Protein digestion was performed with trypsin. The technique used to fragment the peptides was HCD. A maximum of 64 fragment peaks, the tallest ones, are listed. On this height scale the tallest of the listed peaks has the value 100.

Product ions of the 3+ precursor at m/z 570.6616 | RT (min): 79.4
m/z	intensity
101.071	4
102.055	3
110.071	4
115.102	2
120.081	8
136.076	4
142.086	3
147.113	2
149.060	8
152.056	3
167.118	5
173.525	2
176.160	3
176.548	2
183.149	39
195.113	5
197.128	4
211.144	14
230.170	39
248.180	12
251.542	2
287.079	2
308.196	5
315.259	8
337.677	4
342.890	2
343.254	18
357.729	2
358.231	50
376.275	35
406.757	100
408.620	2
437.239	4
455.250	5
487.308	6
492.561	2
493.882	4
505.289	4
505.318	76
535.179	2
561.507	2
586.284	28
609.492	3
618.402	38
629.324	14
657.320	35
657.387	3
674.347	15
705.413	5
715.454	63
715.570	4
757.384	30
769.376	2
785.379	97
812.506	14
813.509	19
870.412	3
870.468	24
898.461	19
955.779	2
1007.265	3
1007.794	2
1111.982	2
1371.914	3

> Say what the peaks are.
m/z 376.275: y1
m/z 505.318: y2
m/z 618.402: y3
m/z 715.454: y4
m/z 358.231: y4++
m/z 812.506: y5
m/z 406.757: y5++
m/z 343.254: b1
m/z 586.284: b2
m/z 657.320: b3
m/z 785.379: b4
m/z 898.461: b5
m/z 487.308: y2-H2O
m/z 315.259: a1
m/z 629.324: a3
m/z 757.384: a4
m/z 870.468: a5
m/z 167.118: internal PP-CO
m/z 183.149: internal IP-CO
m/z 195.113: internal PP
m/z 211.144: internal IP
m/z 308.196: internal IPP
m/z 437.239: internal PPIE
m/z 101.071: immonium Q
m/z 102.055: immonium E
m/z 136.076: immonium Y
m/z 230.170: tag ion

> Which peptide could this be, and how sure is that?
(tmt)-LY(ph)AQIPPIEK(tmt) (prob. 0.99)

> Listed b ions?
b1, b2, b3, b4 and b5.

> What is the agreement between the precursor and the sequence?
Against the calculated m/z of 570.6596, the error is +3.5 ppm.

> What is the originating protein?
Dynein axonemal light chain 1 (DNAL1, Q4LDG9), residues 30 to 39.